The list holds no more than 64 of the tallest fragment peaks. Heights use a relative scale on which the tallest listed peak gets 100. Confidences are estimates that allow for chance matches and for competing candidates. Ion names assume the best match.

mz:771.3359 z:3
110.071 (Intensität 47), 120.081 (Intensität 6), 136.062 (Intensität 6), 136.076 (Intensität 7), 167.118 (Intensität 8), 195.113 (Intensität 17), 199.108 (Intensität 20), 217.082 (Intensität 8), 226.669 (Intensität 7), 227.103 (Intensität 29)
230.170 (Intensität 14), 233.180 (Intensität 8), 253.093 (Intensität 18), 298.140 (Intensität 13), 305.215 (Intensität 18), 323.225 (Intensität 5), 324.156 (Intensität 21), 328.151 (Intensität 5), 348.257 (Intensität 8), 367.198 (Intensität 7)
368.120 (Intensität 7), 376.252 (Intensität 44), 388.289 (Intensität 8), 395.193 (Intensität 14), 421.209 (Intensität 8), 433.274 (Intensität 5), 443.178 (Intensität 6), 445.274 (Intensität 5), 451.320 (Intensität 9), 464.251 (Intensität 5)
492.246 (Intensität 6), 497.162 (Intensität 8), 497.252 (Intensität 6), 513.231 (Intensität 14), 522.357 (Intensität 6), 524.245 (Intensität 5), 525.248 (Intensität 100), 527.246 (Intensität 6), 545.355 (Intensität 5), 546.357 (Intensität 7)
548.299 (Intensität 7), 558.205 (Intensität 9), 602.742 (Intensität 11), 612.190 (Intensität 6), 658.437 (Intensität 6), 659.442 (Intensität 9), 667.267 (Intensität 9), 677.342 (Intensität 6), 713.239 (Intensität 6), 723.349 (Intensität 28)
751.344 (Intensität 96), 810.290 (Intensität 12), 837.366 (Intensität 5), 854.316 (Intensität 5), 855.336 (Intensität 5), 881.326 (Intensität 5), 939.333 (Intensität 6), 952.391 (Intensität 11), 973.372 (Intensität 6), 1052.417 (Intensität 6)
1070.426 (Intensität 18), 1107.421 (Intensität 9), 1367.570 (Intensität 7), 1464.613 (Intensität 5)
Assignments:
| m/z | ion |
|---|---|
| 110.07 | Imm-H |
| 167.12 | int. PP-CO |
| 195.11 | int. PP |
| 199.11 | int. PT |
| 227.10 | int. PE |
| 253.09 | int. DH |
| 298.14 | int. PEA |
| 305.22 | whole tag |
| 324.16 | int. PEP |
| 328.15 | int. PTE |
| 348.26 | a1 |
| 368.12 | int. DDH |
| 376.25 | b1 |
| 395.19 | int. PPEA |
| 421.21 | int. PEPP |
| 443.18 | int. PTED |
| 492.25 | int. PPPEA |
| 497.16 | int. EDDH |
| 497.25 | a2 |
| 513.23 | y4 |
| 525.25 | b2 |
| 558.21 | int. PTEDD |
| 723.35 | a4 |
| 751.34 | b4 |
| 854.32 | y7-H2O |
| 973.37 | y8 |
| 1052.42 | y9-H2O |
| 1070.43 | y9 |
| 1367.57 | y12 |
| 1464.61 | y13 |
Candidate: (tmtpro)-AC(mmts)PEPPPEAPTEDDHDEL, highly likely, 90%
Modifications: a TMTpro tag on the N-terminus and methylthio (MMTS) blocking on C2 | Chemical formula: C91[13C]7H147N21[15N]2O37S2 | Mass error: -3.7 ppm | Matched intensity: 71% | Bonds covered: 8 of 17 | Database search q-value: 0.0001 | Species: Homo sapiens | Peptide ends: one end was not made by the enzyme | Stretches of unproven order: P3-E4, P7-A9, T11-D14, H15-L18

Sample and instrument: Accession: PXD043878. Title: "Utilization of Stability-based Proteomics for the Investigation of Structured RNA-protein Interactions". Sampled organism(s): Homo sapiens. Sample details: strain: LNCaP; material: nuclear lysate. The peptides result from digestion with trypsin. Instrument: Orbitrap Exploris 480; fragmentation: HCD.